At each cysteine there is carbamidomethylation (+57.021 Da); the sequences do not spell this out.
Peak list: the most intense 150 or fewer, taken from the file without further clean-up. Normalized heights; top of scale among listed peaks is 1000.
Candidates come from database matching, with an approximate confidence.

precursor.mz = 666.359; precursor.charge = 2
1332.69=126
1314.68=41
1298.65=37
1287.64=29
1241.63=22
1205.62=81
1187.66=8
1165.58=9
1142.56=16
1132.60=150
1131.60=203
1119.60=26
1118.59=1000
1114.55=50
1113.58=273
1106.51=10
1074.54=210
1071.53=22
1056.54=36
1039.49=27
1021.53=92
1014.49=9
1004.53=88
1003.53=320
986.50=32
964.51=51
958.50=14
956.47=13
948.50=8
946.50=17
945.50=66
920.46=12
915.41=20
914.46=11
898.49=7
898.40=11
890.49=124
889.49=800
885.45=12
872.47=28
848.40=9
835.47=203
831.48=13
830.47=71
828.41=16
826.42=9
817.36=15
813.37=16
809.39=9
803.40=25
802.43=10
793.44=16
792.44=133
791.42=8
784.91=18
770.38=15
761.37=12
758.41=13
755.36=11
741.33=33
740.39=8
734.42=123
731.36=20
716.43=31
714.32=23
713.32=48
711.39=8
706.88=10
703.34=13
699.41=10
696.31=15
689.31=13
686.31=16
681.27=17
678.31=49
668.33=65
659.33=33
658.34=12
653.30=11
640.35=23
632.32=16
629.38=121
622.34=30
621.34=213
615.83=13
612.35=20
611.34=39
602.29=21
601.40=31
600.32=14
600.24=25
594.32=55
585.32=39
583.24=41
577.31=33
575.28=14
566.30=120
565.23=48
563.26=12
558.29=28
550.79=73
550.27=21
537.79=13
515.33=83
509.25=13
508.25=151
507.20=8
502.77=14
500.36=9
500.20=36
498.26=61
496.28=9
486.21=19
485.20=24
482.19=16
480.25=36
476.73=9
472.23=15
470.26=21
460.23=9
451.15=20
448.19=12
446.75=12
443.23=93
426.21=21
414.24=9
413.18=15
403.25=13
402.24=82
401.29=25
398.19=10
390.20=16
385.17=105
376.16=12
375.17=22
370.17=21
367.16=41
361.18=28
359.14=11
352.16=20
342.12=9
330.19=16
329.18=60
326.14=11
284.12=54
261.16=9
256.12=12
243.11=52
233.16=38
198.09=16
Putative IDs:
1. TVQNPYNLLNR: secure
Chemical formula: C58H94N18O18
Calculated mass: 1330.6993 Da
Matched intensity: 34%
Measured neutral mass: 1330.703 Da
Order not shown by the fragments: L9-R11
Annotation:
889.49 → y(7)+
1003.53 → y(8)+
1131.60 → y(9)+
1132.60 → y(9)+ iso1
792.44 → y(6)+
890.49 → y(7)+ iso1
629.38 → y(5)+
566.30 → y(9)++
443.23 → b(4)+
1004.53 → y(8)+ iso1
515.33 → y(4)+
402.24 → y(3)+
329.18 → b(3)+
1114.55 → y(9)-NH3+
986.50 → y(8)-NH3+
872.47 → y(7)-NH3+
375.17 → int. NPY
330.19 → b(3)+ iso1
686.31 → b(6)-NH3+
793.44 → y(6)+ iso1
703.34 → b(6)+
403.25 → y(3)+ iso1
615.83 → y(10)++

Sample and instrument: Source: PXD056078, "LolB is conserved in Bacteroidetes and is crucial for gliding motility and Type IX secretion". Species sampled: Flavobacterium johnsoniae. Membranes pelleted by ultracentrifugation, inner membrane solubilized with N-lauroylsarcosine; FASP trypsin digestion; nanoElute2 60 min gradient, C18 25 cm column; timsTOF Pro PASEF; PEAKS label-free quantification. The protease here was trypsin. Data were collected on timsTOF Pro.